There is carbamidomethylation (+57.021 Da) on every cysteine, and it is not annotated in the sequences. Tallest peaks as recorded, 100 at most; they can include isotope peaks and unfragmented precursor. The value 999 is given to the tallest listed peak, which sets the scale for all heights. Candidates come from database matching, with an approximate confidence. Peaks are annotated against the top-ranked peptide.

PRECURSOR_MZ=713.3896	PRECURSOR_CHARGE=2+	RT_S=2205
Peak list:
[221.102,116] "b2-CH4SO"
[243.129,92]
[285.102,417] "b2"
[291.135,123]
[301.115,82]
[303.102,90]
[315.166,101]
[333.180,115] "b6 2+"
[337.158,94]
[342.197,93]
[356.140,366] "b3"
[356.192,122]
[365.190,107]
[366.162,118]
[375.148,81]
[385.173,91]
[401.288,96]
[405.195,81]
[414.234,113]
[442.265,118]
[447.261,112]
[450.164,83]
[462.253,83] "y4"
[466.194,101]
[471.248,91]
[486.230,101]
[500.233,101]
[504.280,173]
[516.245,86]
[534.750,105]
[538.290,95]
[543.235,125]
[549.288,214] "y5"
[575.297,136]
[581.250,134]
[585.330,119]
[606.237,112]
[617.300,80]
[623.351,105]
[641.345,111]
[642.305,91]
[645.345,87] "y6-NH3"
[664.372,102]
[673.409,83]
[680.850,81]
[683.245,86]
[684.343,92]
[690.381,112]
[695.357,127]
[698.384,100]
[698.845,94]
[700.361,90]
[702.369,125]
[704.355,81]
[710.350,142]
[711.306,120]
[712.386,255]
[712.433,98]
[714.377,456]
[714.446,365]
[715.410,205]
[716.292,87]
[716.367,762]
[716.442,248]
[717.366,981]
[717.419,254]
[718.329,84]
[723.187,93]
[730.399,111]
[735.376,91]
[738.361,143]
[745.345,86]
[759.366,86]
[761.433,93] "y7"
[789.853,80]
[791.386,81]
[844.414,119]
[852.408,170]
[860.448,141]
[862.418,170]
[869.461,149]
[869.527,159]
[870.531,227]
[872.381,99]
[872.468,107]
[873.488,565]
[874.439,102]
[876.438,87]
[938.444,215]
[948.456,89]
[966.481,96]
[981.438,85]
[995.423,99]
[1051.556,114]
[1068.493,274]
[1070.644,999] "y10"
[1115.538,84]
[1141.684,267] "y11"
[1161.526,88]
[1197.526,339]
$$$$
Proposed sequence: M(ox)HAPVLVLSDSLK [90%]
PTMs: oxidation on M1
Molecular formula: C63H108N16O19S
Explained intensity: 17%
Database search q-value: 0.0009
Precursor neutral mass: 1424.765 Da

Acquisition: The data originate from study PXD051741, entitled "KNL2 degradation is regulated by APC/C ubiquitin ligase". Organism: Arabidopsis thaliana. Sample conditions: extract: IgG bead affinity purification, in-gel tryptic digest. The protein sample was treated with trypsin for digestion. Instrument: maXis.